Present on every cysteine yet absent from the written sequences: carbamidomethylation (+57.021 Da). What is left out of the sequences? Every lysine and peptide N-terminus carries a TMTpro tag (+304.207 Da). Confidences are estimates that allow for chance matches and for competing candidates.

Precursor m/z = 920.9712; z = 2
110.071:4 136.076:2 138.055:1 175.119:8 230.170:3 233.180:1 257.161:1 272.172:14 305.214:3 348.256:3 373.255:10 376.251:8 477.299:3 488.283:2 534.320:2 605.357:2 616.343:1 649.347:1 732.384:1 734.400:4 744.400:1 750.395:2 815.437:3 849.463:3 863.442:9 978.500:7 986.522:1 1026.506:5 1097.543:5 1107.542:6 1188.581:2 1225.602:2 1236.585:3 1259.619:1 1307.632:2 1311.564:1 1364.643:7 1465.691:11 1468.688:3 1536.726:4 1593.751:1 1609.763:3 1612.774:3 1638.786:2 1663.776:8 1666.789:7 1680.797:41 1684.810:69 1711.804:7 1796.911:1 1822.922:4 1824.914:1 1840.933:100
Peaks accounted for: 175.12 is y1 +R, 373.26 is y3 +VV, 488.28 is y4 +D, 616.34 is y5 +Q, 744.40 is y6 +Q, 815.44 is y7 +A, 978.50 is y8 +Y, 1107.54 is y9 +E, 1236.59 is y10 +E, 1307.63 is y11 +A, 1364.64 is y12 +G, 1465.69 is y13 +T, 376.25 is b1 +A, 477.30 is b2 +T, 534.32 is b3 +G, 605.36 is b4 +A, 734.40 is b5 +E, 863.44 is b6 +E, 1026.51 is b7 +Y, 1097.54 is b8 +A, 1225.60 is b9 +Q, 1468.69 is b11 +QD, 257.16 is y2-NH3, 348.26 is a1, 1840.93 is parent, 136.08 is Imm-Y, 305.21 is whole tag
Best hit: ATGAEEYAQQDVVR, very high, 99%
Chemical formula: C72[13C]7H126N20[15N]2O28
Error: -0.5 ppm
Protein's organism: Rattus norvegicus
Observed mass: 1839.928 Da

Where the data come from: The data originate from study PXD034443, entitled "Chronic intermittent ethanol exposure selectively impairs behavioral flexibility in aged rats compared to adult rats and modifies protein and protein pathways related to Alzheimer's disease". Species of origin: Rattus norvegicus. Sample details: material: hippocampus; time: aged (70 weeks old at start); tmt mix: ethanol gavage and water gavage rats; fraction: 22. Enzyme used for proteolysis: trypsin. Measured on Q Exactive HF.